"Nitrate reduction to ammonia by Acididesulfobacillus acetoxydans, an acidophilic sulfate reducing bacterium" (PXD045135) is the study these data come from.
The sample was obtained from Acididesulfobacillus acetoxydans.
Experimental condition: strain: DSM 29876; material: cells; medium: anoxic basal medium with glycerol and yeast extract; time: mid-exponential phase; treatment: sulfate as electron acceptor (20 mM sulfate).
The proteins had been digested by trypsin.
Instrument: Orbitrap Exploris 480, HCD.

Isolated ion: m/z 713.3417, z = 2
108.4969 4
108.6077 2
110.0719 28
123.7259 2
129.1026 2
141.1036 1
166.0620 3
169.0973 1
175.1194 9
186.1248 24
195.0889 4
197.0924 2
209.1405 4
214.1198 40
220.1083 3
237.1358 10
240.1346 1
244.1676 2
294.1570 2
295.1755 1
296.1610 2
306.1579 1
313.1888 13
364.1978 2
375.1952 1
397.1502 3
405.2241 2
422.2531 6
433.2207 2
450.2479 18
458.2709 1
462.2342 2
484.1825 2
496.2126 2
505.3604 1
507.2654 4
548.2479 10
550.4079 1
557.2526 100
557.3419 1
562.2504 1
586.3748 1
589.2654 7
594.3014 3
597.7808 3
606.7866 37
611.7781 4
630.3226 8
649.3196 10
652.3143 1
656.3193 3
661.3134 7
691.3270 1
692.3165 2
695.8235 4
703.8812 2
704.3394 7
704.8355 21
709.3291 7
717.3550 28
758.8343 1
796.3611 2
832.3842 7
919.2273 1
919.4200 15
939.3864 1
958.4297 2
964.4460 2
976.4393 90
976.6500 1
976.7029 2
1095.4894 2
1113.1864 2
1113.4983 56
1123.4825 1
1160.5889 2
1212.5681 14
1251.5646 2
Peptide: NVVHGSDSPASAER
Certainty: very strong, 99%
Mods: none; Precursor error: +3.1 ppm; Explained intensity: 87%; Bond coverage: 10 of 13; Protein match: Nucleoside diphosphate kinase (ndk, A0A8S0X3A2); Position in protein: 112-125; Measured neutral mass: 1424.669 Da
What each peak is: imm H = 110.0719; internal-PA-CO = 141.1036; internal-PA = 169.0973; y1 = 175.1194; a2 = 186.1248; internal-HG = 195.0889; b2-NH3 = 197.0924; internal-VH-CO = 209.1405; b2 = 214.1198; internal-VH = 237.1358; internal-VHG = 294.1570; b3-H2O = 295.1755; b3-NH3 = 296.1610; b3 = 313.1888; internal-HGSD = 397.1502; a4 = 422.2531; b4-NH3 = 433.2207; b4 = 450.2479; y4 = 462.2342; b5 = 507.2654; y11-H2O^2 = 548.2479; y11^2 = 557.2526; b6 = 594.3014; y12-H2O^2 = 597.7808; y12^2 = 606.7866; y6 = 630.3226; y13^2 = 656.3193; p-H2O^2 = 704.3394; p-NH3^2 = 704.8355; b7 = 709.3291; y7 = 717.3550; b8 = 796.3611; y8 = 832.3842; y9 = 919.4200; y10-H2O = 958.4297; b10 = 964.4460; y10 = 976.4393; y11-H2O = 1095.4894; y11 = 1113.4983; y12 = 1212.5681; b13 = 1251.5646